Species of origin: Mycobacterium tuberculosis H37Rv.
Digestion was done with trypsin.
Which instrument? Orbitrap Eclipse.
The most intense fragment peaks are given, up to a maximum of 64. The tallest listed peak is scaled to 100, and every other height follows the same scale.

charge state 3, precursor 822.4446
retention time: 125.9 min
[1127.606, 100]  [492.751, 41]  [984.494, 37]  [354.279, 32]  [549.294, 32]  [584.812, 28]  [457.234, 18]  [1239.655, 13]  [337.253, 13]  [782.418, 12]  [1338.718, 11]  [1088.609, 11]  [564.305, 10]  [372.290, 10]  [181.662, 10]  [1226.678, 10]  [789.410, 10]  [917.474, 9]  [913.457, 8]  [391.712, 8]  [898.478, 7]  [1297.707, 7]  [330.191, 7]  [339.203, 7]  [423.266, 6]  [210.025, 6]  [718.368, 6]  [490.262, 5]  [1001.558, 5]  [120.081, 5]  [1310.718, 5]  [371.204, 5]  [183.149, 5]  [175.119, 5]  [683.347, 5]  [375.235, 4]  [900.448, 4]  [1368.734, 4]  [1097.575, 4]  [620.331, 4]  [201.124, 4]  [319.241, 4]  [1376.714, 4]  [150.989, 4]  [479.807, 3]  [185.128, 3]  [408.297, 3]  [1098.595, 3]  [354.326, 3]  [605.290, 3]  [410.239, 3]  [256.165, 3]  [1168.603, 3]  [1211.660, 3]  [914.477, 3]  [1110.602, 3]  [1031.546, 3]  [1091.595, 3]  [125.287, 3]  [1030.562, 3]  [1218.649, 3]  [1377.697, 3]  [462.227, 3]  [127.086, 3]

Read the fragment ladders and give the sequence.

A neutral mass of 2464.312 Da follows from the precursor at m/z 822.4446 with charge 3+.

The y series is read from the C-terminus and starts from water plus a proton (19.018):
y1 175.119: +156.101 = R
y3 375.235: +200.116 = a gap that fits L/I + S, or T + V (order open)
y4 490.262: +115.027 = D
y5 605.290: +115.028 = D
y6 718.368: +113.078 = L/I
y7 789.410: +71.042 = A
y8 917.474: +128.064 = Q
y9 1030.562: +113.088 = L/I
y10 1127.606: +97.044 = P
y11 1226.678: +99.072 = V
y12 1297.707: +71.029 = A
y13 1368.734: +71.027 = A
What remains between the final y ion and the whole peptide (MH+)? 1096.59 = an open gap

b ladder (N-terminus first), start = proton (1.007):
b(n) 371.204: +370.197 = an open gap
b(n) 683.347: +312.143 = an open gap
b(n) 782.418: +99.071 = V
b(n) 913.457: +131.039 = M
b(n) 984.494: +71.037 = A
b(n) 1097.575: +113.081 = L/I
b(n) 1168.603: +71.028 = A
b(n) 1239.655: +71.052 = A
b(n) 1338.718: +99.063 = V

Result: [370.197 Da][312.143 Da]VMALAAVPLQALDD[200.116 Da]R, incomplete where a mass is shown. L = Leu or Ile.

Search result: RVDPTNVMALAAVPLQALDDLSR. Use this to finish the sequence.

RVD weighs 370.196, for the gap of 370.197.
PTN weighs 312.143, for the gap of 312.143.
LS weighs 200.116, for the gap of 200.116.
The peptide's calculated mass is 2464.311 Da.

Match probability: 0.99
Peak identities: y1 at 175.119, y3 at 375.235, y4 at 490.262, y5 at 605.290, y6 at 718.368, y7 at 789.410, y8 at 917.474, y9 at 1030.562, y10 at 1127.606, y10++ at 564.305, y11 at 1226.678, y12 at 1297.707, y13 at 1368.734, b3 at 371.204, b6 at 683.347, b7 at 782.418, b7++ at 391.712, b8 at 913.457, b8++ at 457.234, b9 at 984.494, b9++ at 492.751, b10 at 1097.575, b10++ at 549.294, b11 at 1168.603, b11++ at 584.812, b12 at 1239.655, b12++ at 620.331, b13 at 1338.718, y8-NH3 at 900.448, b2-NH3++ at 120.081, a12 at 1211.660, a13 at 1310.718, internal AL at 185.128, internal LS at 201.124, internal ALA at 256.165, internal PLQ at 339.203, internal PLQA at 410.239